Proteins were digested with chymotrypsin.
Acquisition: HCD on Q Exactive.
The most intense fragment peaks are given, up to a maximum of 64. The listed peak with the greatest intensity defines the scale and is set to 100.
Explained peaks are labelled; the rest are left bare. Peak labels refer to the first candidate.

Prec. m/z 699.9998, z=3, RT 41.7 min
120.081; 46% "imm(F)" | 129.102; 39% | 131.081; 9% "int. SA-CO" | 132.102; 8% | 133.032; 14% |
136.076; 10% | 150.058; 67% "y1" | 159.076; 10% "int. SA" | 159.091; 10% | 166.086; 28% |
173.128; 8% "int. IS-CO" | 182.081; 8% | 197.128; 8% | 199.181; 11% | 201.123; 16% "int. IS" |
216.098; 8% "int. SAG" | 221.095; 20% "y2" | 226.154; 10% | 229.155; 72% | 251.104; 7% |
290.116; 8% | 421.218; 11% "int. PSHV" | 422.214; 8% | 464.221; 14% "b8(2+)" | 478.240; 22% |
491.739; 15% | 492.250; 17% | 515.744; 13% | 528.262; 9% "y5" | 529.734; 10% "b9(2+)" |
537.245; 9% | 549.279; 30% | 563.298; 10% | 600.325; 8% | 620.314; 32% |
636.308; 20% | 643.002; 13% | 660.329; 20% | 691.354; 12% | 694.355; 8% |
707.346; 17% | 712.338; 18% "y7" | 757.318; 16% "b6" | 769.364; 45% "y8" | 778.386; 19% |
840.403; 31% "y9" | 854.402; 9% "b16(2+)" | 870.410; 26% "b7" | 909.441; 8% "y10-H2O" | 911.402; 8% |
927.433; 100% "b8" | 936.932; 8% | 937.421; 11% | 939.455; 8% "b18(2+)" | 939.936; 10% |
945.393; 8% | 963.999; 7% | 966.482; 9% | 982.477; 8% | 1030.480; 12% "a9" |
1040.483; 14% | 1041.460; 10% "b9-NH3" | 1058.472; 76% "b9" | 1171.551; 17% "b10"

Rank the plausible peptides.
FQTHDQIGMISAGPSHVAAM (prob. 99%)